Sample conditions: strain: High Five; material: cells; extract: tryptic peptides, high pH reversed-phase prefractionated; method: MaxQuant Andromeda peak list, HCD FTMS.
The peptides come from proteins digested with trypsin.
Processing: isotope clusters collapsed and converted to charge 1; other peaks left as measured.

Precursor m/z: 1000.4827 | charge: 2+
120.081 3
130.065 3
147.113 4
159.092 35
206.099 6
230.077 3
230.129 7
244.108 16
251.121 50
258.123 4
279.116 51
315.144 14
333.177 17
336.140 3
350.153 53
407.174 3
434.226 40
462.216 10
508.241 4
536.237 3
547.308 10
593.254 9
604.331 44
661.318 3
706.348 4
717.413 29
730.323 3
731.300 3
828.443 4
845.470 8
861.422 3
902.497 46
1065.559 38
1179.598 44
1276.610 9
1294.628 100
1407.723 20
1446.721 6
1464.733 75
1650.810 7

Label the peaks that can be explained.
147.11 -> y(1); 333.18 -> y(3); 434.23 -> y(4); 547.31 -> y(5); 604.33 -> y(6); 717.41 -> y(7); 845.47 -> y(8); 902.50 -> y(9); 1065.56 -> y(10); 1179.60 -> y(11); 1294.63 -> y(12); 1407.72 -> y(13); 1464.73 -> y(14); 1650.81 -> y(15); 861.42 -> y(16)++; 279.12 -> b(2); 350.15 -> b(3); 536.24 -> b(4); 593.25 -> b(5); 828.44 -> y(8)-NH3; 1276.61 -> y(12)-H2O; 1446.72 -> y(14)-H2O; 251.12 -> a(2); 508.24 -> a(4); 230.08 -> N[Deamidated]N internal; 230.13 -> AW-CO internal; 244.11 -> WG internal; 258.12 -> AW internal; 315.14 -> AWG internal; 462.22 -> FAWG internal; 120.08 -> imm F; 159.09 -> imm W

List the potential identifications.
MFAWGLN[Deamidated]NYGQLGITGEK (prob. 0.98)

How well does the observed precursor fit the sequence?
From the calculated m/z, 1000.4828, an error of -0.1 ppm follows.

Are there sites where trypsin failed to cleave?
None were missed.

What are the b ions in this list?
b2, b3, b4 and b5.